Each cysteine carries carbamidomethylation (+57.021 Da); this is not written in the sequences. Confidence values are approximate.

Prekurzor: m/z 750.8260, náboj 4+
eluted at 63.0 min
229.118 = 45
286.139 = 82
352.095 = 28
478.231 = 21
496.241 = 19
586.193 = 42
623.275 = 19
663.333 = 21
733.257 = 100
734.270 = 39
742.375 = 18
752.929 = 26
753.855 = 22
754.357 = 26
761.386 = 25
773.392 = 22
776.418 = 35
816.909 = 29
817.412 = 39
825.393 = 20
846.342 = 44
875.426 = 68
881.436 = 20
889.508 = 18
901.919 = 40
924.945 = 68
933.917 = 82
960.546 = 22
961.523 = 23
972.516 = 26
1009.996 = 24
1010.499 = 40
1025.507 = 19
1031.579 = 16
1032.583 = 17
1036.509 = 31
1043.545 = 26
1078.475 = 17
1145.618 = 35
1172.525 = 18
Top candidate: HGM(ox)DEFISSNPCNFDHASLFEM(ox)VQR (prob. 0.90)
Monoisotopic mass: 2999.2637 Da
Precursor error: +3.7 ppm
Matched intensity: 26%
Residues whose order the peaks leave open: H1-E5, S8-N10, P11-A17, S18-L19, F20-R25
Peaks accounted for: b5 at 586.19 | b6 at 733.26 | y6 at 825.39 | b7 at 846.34 | y15-64^2+ at 901.92 | y15^2+ at 933.92 | y8 at 1025.51

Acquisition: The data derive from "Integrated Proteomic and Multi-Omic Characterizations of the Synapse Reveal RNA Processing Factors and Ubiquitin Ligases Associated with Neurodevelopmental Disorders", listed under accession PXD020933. Organisms in this study: Homo sapiens and Mus musculus. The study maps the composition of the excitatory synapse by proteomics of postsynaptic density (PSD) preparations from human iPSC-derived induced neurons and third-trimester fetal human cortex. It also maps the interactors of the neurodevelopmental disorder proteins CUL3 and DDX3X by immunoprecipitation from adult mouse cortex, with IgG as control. Conditions of this sample: strain: hiPSC-derived induced neurons; material: induced neurons; time: 3 weeks; extract: postsynaptic density fraction. Peptides were produced with trypsin as the protease. Tandem mass spectra were obtained on Q Exactive by means of HCD fragmentation.